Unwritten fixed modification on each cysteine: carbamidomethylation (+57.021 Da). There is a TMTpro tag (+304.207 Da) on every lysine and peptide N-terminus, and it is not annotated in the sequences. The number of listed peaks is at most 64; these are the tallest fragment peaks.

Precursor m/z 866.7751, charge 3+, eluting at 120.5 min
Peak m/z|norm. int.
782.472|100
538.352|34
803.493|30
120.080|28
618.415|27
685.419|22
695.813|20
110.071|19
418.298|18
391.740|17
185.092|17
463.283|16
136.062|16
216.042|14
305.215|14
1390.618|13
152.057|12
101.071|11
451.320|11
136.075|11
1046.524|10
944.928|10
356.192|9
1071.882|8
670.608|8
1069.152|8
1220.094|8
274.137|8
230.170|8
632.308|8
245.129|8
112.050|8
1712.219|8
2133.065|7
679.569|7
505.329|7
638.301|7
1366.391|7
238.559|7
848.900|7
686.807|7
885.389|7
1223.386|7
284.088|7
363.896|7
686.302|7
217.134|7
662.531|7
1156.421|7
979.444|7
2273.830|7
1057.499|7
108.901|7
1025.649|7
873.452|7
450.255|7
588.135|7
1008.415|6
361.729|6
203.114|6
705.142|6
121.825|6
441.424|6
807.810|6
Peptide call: LSLGQY[Phospho]DNDAGGQLPFSK - very strong, 99%
Chemical formula: C100[13C]14H179N24[15N]4O38P
Calculated mass: 2597.3024 Da
Mass error: +0.4 ppm
Intensity explained: 52%
Backbone bonds with an ion: 10 of 17
Organism: Homo sapiens
Neutral mass: 2597.303 Da
Stretches of unproven order: G4-Q5, D7-D9, A10-L14
Interpreted peaks:
m/z 101.071: imm. Q
m/z 120.080: imm. F
m/z 136.075: imm. Y
m/z 216.042: imm. Y(ph)
m/z 217.134: int(PF-CO)
m/z 245.129: int(PF)
m/z 305.215: whole tag
m/z 356.192: int(GGQL)
m/z 391.740: y4++
m/z 418.298: b1
m/z 451.320: y1
m/z 505.329: b2
m/z 538.352: y2
m/z 588.135: int(Y[Phospho]DND)
m/z 618.415: b3
m/z 685.419: y3
m/z 782.472: y4
m/z 803.493: b5
m/z 1046.524: b6
m/z 1390.618: b9

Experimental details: Organism of origin: Homo sapiens. The sample: material: pancreatic cancer cells. Digestion of the proteins employed trypsin. Acquired on Orbitrap Exploris 480 with HCD.